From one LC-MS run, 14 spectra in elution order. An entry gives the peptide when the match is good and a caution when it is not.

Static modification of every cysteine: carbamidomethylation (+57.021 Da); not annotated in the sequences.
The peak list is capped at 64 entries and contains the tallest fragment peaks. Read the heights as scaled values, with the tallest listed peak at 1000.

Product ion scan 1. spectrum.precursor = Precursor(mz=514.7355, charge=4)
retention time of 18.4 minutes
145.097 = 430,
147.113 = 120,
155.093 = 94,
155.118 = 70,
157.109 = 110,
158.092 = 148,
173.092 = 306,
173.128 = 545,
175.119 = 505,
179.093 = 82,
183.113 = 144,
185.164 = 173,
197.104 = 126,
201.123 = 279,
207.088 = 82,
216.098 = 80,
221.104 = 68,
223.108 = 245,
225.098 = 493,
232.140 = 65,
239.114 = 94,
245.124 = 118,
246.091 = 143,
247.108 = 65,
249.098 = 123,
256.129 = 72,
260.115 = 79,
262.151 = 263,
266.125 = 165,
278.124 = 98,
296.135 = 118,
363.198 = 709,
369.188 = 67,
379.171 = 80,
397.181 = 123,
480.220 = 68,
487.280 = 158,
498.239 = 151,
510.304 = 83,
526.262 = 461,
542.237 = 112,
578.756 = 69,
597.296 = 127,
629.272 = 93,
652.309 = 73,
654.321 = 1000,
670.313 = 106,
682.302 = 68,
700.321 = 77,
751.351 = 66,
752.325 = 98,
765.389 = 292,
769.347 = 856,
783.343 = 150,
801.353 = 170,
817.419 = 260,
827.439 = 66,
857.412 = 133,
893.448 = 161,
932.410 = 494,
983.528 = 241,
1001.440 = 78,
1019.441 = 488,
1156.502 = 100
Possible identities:
* VTASHTTAMHSYN(+0.98)GAYTSR (99%)
Modified residues: deamidation on N13 | Precursor error: +0.6 ppm | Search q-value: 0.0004 | Species: Escherichia coli | Precursor neutral mass: 2054.913 Da
Assignments: 175.119 [y1] | 262.151 [y2] | 363.198 [y3] | 526.262 [y4] | 654.321 [y6] | 769.347 [y7] | 932.410 [y8] | 1019.441 [y9] | 1156.502 [y10] | 578.756 [y10++] | 201.123 [b2] | 597.296 [b6] | 157.109 [y1-H2O] | 158.092 [y1-NH3] | 245.124 [y2-NH3] | 752.325 [y7-NH3] | 1001.440 [y9-H2O] | 183.113 [b2-H2O] | 173.128 [a2] | 145.097 [int(TA-CO)] | 173.092 [int(TA)] | 197.104 [int(SH-CO)] | 207.088 [int(SH-H2O)] | 221.104 [int(HT-H2O)] | 225.098 [int(SH)] | 239.114 [int(HT)] | 278.124 [int(ASH-H2O)] | 296.135 [int(ASH)] | 397.181 [int(TASH)]

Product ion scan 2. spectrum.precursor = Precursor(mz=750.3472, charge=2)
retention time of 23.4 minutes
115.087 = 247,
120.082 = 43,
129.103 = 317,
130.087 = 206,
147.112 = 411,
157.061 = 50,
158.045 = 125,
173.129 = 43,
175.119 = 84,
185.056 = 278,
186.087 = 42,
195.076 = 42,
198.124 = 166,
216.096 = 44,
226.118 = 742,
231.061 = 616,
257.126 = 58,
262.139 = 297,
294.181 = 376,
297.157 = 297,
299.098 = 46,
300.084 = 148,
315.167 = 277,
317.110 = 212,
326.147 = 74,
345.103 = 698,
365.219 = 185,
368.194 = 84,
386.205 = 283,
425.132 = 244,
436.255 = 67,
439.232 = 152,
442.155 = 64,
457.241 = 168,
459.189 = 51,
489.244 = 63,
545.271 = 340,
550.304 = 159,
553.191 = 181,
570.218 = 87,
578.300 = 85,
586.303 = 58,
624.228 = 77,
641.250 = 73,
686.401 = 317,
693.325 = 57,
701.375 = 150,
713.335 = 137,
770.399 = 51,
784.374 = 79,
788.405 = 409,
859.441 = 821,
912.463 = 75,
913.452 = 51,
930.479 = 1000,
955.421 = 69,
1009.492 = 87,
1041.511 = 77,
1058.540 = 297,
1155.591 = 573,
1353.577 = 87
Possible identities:
* N(+0.98)DNPQAASRPWDK (70%)
* NDN(+0.98)PQAASRPWDK (5%)
Precursor neutral mass: 1498.680 Da
Assignments (best match): 147.112 [y1] | 262.139 [y2] | 545.271 [y4] | 701.375 [y5] | 788.405 [y6] | 859.441 [y7] | 930.479 [y8] | 1058.540 [y9] | 1155.591 [y10] | 578.300 [y10++] | 231.061 [b2] | 345.103 [b3] | 442.155 [b4] | 570.218 [b5] | 641.250 [b6] | 955.421 [b9] | 1353.577 [b12] | 129.103 [y1-H2O] | 130.087 [y1-NH3] | 770.399 [y6-H2O] | 912.463 [y8-H2O] | 913.452 [y8-NH3] | 1041.511 [y9-NH3] | 425.132 [b4-NH3] | 553.191 [b5-NH3] | 624.228 [b6-NH3] | 317.110 [a3] | 198.124 [int(PQ-CO)] | 226.118 [int(PQ)] | 297.157 [int(PQA)] | 368.194 [int(PQAA)]

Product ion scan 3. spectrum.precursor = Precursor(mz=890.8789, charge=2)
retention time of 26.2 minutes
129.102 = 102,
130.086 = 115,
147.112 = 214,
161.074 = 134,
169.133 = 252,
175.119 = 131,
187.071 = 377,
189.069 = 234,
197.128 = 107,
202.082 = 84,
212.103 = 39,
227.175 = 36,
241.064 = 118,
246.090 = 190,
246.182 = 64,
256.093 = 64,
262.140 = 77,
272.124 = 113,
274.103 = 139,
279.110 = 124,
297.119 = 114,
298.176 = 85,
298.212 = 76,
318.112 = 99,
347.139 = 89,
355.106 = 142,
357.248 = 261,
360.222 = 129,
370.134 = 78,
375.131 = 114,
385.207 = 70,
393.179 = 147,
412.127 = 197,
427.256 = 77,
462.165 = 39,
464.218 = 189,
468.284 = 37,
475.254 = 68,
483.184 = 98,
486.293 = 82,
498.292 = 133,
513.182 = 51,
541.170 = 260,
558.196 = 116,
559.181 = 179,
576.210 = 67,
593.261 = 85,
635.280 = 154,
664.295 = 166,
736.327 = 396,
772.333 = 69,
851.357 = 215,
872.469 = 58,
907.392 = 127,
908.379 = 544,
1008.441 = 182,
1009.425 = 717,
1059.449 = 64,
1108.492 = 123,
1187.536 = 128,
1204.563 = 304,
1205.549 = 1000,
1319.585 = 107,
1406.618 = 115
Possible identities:
* GMGESNPVTGN(+0.98)TCDNVK (99%)
Modified residues: deamidation on N11 | Precursor error: +1.6 ppm | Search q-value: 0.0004 | Species: Escherichia coli | Precursor neutral mass: 1779.743 Da
Assignments: 147.112 [y1] | 246.182 [y2] | 360.222 [y3] | 475.254 [y4] | 635.280 [y5] | 736.327 [y6] | 851.357 [y7] | 908.379 [y8] | 1009.425 [y9] | 1108.492 [y10] | 1205.549 [y11] | 1319.585 [y12] | 1406.618 [y13] | 189.069 [b2] | 246.090 [b3] | 375.131 [b4] | 462.165 [b5] | 576.210 [b6] | 772.333 [b8] | 129.102 [y1-H2O] | 130.086 [y1-NH3] | 1187.536 [y11-H2O] | 558.196 [b6-H2O] | 559.181 [b6-NH3] | 161.074 [a2] | 347.139 [a4] | 169.133 [int(PV-CO)] | 187.071 [int(GE)] | 197.128 [int(PV)] | 202.082 [int(SN)] | 212.103 [int(NP)] | 256.093 [int(GES-H2O)] | 274.103 [int(GES)] | 298.176 [int(PVT)] | 318.112 [int(MGE)]

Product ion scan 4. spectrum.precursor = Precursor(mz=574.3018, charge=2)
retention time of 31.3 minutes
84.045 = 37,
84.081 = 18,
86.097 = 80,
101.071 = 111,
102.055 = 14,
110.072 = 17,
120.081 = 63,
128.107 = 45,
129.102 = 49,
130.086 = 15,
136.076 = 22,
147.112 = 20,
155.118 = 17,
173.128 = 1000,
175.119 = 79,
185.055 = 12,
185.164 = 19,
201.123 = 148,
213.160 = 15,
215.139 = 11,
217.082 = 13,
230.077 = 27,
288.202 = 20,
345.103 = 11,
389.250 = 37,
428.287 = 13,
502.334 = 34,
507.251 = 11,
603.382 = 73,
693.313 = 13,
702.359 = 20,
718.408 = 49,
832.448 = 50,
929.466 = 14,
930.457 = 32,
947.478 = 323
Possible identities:
* TVN(+0.98)NDTLTIR (98%)
Modified residues: deamidation on N3 | Precursor error: +0.9 ppm | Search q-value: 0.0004 | Species: Escherichia coli | Precursor neutral mass: 1146.589 Da
Assignments: 175.119 [y1] | 288.202 [y2] | 389.250 [y3] | 502.334 [y4] | 603.382 [y5] | 718.408 [y6] | 832.448 [y7] | 947.478 [y8] | 201.123 [b2] | 929.466 [y8-H2O] | 930.457 [y8-NH3] | 173.128 [a2] | 215.139 [int(TL)] | 217.082 [int(DT)] | 230.077 [int(N(+0.98)N)] | 345.103 [int(N(+0.98)ND)] | 86.097 [Imm-L/I]

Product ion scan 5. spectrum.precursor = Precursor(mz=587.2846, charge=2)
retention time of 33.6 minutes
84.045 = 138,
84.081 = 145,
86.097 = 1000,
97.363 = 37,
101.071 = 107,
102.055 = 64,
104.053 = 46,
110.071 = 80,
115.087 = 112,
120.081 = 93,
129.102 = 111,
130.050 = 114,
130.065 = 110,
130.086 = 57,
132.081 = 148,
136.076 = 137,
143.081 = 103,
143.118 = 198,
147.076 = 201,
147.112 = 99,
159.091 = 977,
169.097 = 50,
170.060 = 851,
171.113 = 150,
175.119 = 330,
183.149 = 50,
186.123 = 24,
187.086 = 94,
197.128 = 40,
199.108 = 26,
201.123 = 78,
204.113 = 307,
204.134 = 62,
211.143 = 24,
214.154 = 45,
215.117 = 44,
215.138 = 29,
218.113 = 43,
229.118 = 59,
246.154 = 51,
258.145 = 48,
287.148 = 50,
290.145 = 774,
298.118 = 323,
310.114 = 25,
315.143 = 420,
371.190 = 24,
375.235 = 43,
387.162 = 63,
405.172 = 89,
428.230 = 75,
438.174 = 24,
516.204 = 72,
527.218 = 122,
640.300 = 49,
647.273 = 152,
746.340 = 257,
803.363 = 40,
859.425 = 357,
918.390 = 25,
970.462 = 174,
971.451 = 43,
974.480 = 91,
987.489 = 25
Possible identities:
* WQIVNQN(+0.98)DR (99%)
Modified residues: deamidation on N7 | Precursor error: -2.4 ppm | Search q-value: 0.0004 | Species: Escherichia coli | Precursor neutral mass: 1172.555 Da
Assignments: 175.119 [y1] | 290.145 [y2] | 405.172 [y3] | 647.273 [y5] | 746.340 [y6] | 859.425 [y7] | 987.489 [y8] | 315.143 [b2] | 428.230 [b3] | 387.162 [y3-H2O] | 516.204 [y4-NH3] | 970.462 [y8-NH3] | 298.118 [b2-NH3] | 287.148 [a2] | 84.045 [Imm-Q-NH3] | 86.097 [Imm-L/I] | 101.071 [Imm-Q] | 159.091 [Imm-W]

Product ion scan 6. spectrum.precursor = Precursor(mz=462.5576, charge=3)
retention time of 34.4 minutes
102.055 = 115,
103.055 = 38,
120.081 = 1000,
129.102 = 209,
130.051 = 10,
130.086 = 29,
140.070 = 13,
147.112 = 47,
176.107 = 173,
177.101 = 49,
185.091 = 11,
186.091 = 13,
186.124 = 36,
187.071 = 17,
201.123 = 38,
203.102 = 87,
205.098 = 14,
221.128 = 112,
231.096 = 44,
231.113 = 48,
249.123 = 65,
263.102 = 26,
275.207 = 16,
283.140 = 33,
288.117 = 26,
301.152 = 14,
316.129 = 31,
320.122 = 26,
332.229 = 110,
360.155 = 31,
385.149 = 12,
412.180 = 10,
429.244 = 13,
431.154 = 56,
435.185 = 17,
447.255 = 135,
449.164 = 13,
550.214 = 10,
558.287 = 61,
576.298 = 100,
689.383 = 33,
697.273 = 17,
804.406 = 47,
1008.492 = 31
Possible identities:
* FTEGFDIEN(+0.98)GKK (99%)
Modified residues: deamidation on N9 | Precursor error: -0.1 ppm | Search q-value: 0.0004 | Species: Escherichia coli | Precursor neutral mass: 1384.651 Da
Assignments: 147.112 [y1] | 275.207 [y2] | 332.229 [y3] | 447.255 [y4] | 576.298 [y5] | 689.383 [y6] | 804.406 [y7] | 1008.492 [y9] | 249.123 [b2] | 435.185 [b4] | 697.273 [b6] | 129.102 [y1-H2O] | 130.086 [y1-NH3] | 429.244 [y4-H2O] | 558.287 [y5-H2O] | 231.113 [b2-H2O] | 360.155 [b3-H2O] | 221.128 [a2] | 177.101 [int(GF-CO)] | 186.124 [int(GK)] | 187.071 [int(EG)] | 203.102 [int(TE-CO)] | 205.098 [int(GF)] | 231.096 [int(TE)] | 263.102 [int(FD)] | 288.117 [int(TEG)] | 301.152 [int(N(+0.98)GK)] | 320.122 [int(GFD)] | 449.164 [int(EGFD)] | 102.055 [Imm-E] | 120.081 [Imm-F]

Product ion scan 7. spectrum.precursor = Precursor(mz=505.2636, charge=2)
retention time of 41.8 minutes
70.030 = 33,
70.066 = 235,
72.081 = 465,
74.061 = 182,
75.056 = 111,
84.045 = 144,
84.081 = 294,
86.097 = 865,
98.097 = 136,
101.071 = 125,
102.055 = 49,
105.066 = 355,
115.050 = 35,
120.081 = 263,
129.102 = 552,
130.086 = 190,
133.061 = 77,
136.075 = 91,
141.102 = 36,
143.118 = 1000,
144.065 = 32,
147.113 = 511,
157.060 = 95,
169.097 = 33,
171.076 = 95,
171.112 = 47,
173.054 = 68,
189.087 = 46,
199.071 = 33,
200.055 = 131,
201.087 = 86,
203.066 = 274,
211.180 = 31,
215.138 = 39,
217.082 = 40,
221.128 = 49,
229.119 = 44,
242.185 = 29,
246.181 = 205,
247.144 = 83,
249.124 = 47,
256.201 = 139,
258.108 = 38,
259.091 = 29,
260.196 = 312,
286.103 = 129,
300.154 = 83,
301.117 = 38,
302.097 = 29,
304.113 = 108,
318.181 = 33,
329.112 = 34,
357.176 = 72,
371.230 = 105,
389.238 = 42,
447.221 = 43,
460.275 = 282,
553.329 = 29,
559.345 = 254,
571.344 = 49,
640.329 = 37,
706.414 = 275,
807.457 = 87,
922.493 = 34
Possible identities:
* SN(+0.98)TFVAELK (99%)
Modified residues: deamidation on N2 | Precursor error: -0.1 ppm | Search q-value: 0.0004 | Species: Escherichia coli | Precursor neutral mass: 1008.513 Da
Assignments: 147.113 [y1] | 260.196 [y2] | 389.238 [y3] | 460.275 [y4] | 559.345 [y5] | 706.414 [y6] | 807.457 [y7] | 922.493 [y8] | 203.066 [b2] | 304.113 [b3] | 129.102 [y1-H2O] | 130.086 [y1-NH3] | 242.185 [y2-H2O] | 371.230 [y3-H2O] | 286.103 [b3-H2O] | 143.118 [int(VA-CO)] | 171.112 [int(VA)] | 189.087 [int(N(+0.98)T-CO)] | 199.071 [int(N(+0.98)T-H2O)] | 201.087 [int(AE)] | 217.082 [int(N(+0.98)T)] | 221.128 [int(TF-CO)] | 247.144 [int(FV)] | 249.124 [int(TF)] | 300.154 [int(VAE)] | 318.181 [int(FVA)] | 447.221 [int(FVAE)] | 72.081 [Imm-V] | 74.061 [Imm-T] | 84.045 [Imm-E-H2O] | 84.081 [Imm-K-NH3] | 86.097 [Imm-L/I] | 102.055 [Imm-E] | 120.081 [Imm-F]

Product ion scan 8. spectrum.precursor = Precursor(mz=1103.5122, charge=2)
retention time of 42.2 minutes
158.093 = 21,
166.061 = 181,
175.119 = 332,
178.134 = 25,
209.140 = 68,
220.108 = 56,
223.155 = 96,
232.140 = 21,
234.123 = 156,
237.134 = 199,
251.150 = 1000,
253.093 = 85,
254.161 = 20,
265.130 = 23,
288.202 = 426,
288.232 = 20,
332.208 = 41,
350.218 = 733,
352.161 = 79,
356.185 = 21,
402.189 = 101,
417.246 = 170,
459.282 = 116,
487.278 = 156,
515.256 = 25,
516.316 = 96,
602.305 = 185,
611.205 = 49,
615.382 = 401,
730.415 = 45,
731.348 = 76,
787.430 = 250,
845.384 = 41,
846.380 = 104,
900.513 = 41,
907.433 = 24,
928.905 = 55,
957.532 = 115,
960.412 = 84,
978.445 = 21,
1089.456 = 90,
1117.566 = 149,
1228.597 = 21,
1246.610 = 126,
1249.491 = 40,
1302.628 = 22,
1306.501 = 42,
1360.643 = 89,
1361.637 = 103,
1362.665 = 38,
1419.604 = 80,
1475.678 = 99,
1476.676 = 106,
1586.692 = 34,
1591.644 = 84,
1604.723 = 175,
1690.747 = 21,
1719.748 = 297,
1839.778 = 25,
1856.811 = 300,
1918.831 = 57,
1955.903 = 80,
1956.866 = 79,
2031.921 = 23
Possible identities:
* LHVHDENN(+0.98)ECGIGDVVEIR (85%)
* LHVHDEN(+0.98)NECGIGDVVEIR (10%)
Modified residues: deamidation on N8 | Precursor error: -1.0 ppm | Species: Escherichia coli | Precursor neutral mass: 2205.010 Da
Assignments (best match): 175.119 [y1] | 288.202 [y2] | 417.246 [y3] | 516.316 [y4] | 615.382 [y5] | 730.415 [y6] | 787.430 [y7] | 900.513 [y8] | 957.532 [y9] | 1117.566 [y10] | 1246.610 [y11] | 1361.637 [y12] | 1475.678 [y13] | 1604.723 [y14] | 1719.748 [y15] | 1856.811 [y16] | 928.905 [y16++] | 978.445 [y17++] | 251.150 [b2] | 350.218 [b3] | 487.278 [b4] | 602.305 [b5] | 731.348 [b6] | 845.384 [b7] | 960.412 [b8] | 1089.456 [b9] | 1249.491 [b10] | 1306.501 [b11] | 1419.604 [b12] | 1591.644 [b14] | 1918.831 [b17] | 2031.921 [b18] | 158.093 [y1-NH3] | 1228.597 [y11-H2O] | 1839.778 [y16-NH3] | 332.208 [b3-H2O] | 223.155 [a2] | 459.282 [a4] | 209.140 [int(HV-CO)] | 237.134 [int(HV)] | 253.093 [int(HD)] | 352.161 [int(VHD)] | 1476.676 [y13 13C]

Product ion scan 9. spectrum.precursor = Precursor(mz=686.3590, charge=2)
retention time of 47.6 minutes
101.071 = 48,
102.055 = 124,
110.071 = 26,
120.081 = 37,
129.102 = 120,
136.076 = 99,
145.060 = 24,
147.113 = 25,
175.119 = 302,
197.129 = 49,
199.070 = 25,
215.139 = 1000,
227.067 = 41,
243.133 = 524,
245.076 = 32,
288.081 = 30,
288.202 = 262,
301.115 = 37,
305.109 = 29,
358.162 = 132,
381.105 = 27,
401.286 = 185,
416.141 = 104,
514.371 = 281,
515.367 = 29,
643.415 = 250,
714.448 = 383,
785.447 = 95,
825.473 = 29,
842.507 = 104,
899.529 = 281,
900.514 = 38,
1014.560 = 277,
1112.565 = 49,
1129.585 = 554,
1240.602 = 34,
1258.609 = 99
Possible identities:
* LEDN(+0.98)GQAELILR (98%)
Modified residues: deamidation on N4 | Precursor error: -0.5 ppm | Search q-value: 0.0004 | Species: Escherichia coli | Precursor neutral mass: 1370.703 Da
Assignments: 175.119 [y1] | 288.202 [y2] | 401.286 [y3] | 514.371 [y4] | 643.415 [y5] | 714.448 [y6] | 842.507 [y7] | 899.529 [y8] | 1014.560 [y9] | 1129.585 [y10] | 1258.609 [y11] | 243.133 [b2] | 358.162 [b3] | 825.473 [y7-NH3] | 1112.565 [y10-NH3] | 1240.602 [y11-H2O] | 215.139 [a2] | 227.067 [int(ED-H2O)] | 245.076 [int(ED)] | 288.081 [int(DN(+0.98)G)] | 301.115 [int(N(+0.98)GQ)] | 416.141 [int(DN(+0.98)GQ)] | 101.071 [Imm-Q] | 102.055 [Imm-E]

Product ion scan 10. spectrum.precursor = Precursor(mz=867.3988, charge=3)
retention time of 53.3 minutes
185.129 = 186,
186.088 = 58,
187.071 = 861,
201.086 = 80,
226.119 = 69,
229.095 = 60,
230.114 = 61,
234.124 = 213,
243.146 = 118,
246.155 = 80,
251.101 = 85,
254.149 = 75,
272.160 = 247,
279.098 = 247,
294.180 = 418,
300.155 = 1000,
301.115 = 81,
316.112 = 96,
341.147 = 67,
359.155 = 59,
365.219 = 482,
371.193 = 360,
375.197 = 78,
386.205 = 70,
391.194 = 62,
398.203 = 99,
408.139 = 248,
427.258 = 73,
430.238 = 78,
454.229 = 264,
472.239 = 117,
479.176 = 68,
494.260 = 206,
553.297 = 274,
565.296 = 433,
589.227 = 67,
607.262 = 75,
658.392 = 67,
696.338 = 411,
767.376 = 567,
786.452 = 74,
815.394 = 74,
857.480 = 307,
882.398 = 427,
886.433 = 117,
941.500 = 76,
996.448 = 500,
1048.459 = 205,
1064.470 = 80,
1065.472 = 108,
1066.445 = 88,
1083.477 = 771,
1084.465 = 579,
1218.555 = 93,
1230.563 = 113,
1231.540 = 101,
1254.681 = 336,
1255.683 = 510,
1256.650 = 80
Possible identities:
* DAIATVNKQEDANFSNN(+0.98)AMAEAFK (95%)
Modified residues: deamidation on N17 | Precursor error: -4.4 ppm | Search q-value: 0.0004 | Species: Escherichia coli | Precursor neutral mass: 2599.175 Da
Assignments: 294.180 [y2] | 365.219 [y3] | 494.260 [y4] | 565.296 [y5] | 696.338 [y6] | 767.376 [y7] | 882.398 [y8] | 996.448 [y9] | 1083.477 [y10] | 187.071 [b2] | 300.155 [b3] | 371.193 [b4] | 472.239 [b5] | 941.500 [b9] | 1065.472 [y10-H2O] | 1066.445 [y10-NH3] | 607.262 [y11-NH3++] | 454.229 [b5-H2O] | 553.297 [b6-H2O] | 1218.555 [b23-H2O++] | 272.160 [a3] | 185.129 [int(AI)] | 186.088 [int(AN)] | 201.086 [int(AE)] | 243.146 [int(NK)] | 301.115 [int(DAN)] | 316.112 [int(EDA)] | 386.205 [int(KQE)]

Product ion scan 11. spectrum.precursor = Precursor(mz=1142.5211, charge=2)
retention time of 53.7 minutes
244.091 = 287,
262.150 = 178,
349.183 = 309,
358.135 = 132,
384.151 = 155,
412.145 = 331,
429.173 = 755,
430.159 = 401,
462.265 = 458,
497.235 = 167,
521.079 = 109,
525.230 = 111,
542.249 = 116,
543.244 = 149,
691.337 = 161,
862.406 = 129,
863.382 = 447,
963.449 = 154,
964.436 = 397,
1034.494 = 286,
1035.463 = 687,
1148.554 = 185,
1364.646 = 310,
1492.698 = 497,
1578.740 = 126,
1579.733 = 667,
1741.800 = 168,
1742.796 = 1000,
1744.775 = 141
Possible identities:
* N(+0.98)GANAIYSGASEIATGN(+0.98)NDLSSR (85%)
Modified residues: deamidation on N1 and deamidation on N17 | Precursor error: +1.1 ppm | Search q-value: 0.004 | Species: Escherichia coli | Precursor neutral mass: 2283.028 Da
Assignments: 262.150 [y2] | 349.183 [y3] | 462.265 [y4] | 691.337 [y6] | 863.382 [y8] | 964.436 [y9] | 1035.463 [y10] | 1148.554 [y11] | 1364.646 [y13] | 1492.698 [y15] | 1579.733 [y16] | 1742.796 [y17] | 244.091 [b3] | 358.135 [b4] | 429.173 [b5] | 542.249 [b6] | 412.145 [b5-NH3] | 525.230 [b6-NH3]

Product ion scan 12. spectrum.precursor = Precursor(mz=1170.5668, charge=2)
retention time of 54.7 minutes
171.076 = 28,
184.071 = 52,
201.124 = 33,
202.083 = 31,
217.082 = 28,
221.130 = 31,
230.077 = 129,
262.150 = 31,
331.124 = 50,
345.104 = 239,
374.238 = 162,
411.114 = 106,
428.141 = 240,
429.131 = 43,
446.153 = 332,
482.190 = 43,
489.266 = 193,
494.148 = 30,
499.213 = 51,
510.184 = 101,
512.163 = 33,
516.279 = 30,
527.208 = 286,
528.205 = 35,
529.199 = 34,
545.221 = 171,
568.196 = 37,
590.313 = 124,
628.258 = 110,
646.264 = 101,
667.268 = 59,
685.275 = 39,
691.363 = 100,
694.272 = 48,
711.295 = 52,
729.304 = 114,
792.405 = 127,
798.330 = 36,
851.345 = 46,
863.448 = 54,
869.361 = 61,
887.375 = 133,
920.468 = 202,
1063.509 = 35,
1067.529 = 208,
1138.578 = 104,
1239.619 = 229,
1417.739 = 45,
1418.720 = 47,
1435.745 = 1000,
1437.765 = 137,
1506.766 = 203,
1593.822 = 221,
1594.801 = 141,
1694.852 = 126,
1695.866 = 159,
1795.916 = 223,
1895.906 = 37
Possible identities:
* N(+0.98)NDTVTTSAPVTAFGATTTN(+0.98)NIK (80%)
* NN(+0.98)DTVTTSAPVTAFGATTTN(+0.98)NIK (15%)
Species: Escherichia coli | Precursor neutral mass: 2339.119 Da
Assignments (best match): 374.238 [y3] | 489.266 [y4] | 590.313 [y5] | 691.363 [y6] | 792.405 [y7] | 863.448 [y8] | 920.468 [y9] | 1067.529 [y10] | 1138.578 [y11] | 1239.619 [y12] | 1435.745 [y14] | 1506.766 [y15] | 1593.822 [y16] | 1694.852 [y17] | 1795.916 [y18] | 230.077 [b2] | 345.104 [b3] | 446.153 [b4] | 545.221 [b5] | 646.264 [b6] | 1417.739 [y14-H2O] | 1418.720 [y14-NH3] | 428.141 [b4-H2O] | 429.131 [b4-NH3] | 527.208 [b5-H2O] | 628.258 [b6-H2O] | 729.304 [b7-H2O] | 887.375 [b9-H2O] | 202.083 [a2] | 201.124 [int(TV)] | 217.082 [int(DT)] | 331.124 [int(NDT)] | 516.279 [int(PVTAF)] | 1695.866 [y17 13C]

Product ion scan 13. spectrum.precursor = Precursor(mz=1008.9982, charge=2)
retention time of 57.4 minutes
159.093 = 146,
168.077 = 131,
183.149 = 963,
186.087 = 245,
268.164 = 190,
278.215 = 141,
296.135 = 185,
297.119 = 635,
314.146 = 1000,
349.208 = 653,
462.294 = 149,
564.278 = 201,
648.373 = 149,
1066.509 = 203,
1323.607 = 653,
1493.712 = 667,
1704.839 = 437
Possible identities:
* QGQPIGLGEASN(+0.98)DTWITTK (85%)
Modified residues: deamidation on N12 | Precursor error: +0.9 ppm | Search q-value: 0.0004 | Species: Escherichia coli | Precursor neutral mass: 2015.982 Da
Assignments: 349.208 [y3] | 462.294 [y4] | 648.373 [y5] | 1066.509 [y9] | 1323.607 [y12] | 1493.712 [y14] | 186.087 [b2] | 314.146 [b3] | 168.077 [b2-H2O] | 296.135 [b3-H2O] | 297.119 [b3-NH3] | 564.278 [b6-NH3] | 268.164 [int(PIG)] | 159.093 [Imm-W]

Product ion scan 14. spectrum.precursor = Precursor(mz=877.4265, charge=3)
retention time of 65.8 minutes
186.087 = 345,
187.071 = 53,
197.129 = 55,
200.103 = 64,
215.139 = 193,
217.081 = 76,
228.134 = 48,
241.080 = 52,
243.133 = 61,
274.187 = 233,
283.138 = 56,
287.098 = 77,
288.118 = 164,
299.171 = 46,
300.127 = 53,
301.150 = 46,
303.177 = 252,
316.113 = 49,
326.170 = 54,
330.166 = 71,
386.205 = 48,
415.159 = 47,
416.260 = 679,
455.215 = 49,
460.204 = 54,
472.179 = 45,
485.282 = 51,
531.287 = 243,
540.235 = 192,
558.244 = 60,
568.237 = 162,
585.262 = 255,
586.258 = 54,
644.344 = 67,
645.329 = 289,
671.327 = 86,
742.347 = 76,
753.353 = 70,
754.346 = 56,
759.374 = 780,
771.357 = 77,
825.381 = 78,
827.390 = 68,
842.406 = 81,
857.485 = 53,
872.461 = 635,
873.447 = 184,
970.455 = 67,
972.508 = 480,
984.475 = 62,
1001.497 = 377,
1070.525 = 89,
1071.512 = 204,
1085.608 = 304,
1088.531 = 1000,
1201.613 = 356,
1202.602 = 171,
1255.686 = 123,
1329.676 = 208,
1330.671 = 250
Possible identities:
* NANDGISVAQTTEGALSEINNN(+0.98)LQR (98%)
Modified residues: deamidation on N22 | Precursor error: -0.1 ppm | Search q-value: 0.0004 | Species: Escherichia coli | Precursor neutral mass: 2629.258 Da
Assignments: 303.177 [y2] | 416.260 [y3] | 531.287 [y4] | 645.329 [y5] | 759.374 [y6] | 872.461 [y7] | 1001.497 [y8] | 1088.531 [y9] | 1201.613 [y10] | 1329.676 [y12] | 186.087 [b2] | 300.127 [b3] | 415.159 [b4] | 472.179 [b5] | 585.262 [b6] | 771.357 [b8] | 842.406 [b9] | 970.455 [b10] | 1071.512 [b11] | 742.347 [y6-NH3] | 984.475 [y8-NH3] | 1070.525 [y9-H2O] | 568.237 [b6-NH3] | 753.353 [b8-H2O] | 825.381 [b9-NH3] | 187.071 [int(EG)] | 200.103 [int(AQ)] | 215.139 [int(EI-CO)] | 217.081 [int(SE)] | 228.134 [int(IN)] | 243.133 [int(EI)] | 283.138 [int(AQT-H2O)] | 287.098 [int(NDG)] | 288.118 [int(TEG)] | 299.171 [int(VAQ)] | 301.150 [int(AQT)] | 330.166 [int(LSE)] | 386.205 [int(SVAQ)] | 460.204 [int(QTTE)] | 1330.671 [y12 13C]

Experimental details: The sample was taken from Escherichia coli. Recorded for this sample: run type: fraction series; material: cells; pool: peptides of all growth temperatures (37°C and 42°C); extract: high pH reversed-phase peptide fraction. The sample was digested using trypsin. Instrument = Q Exactive.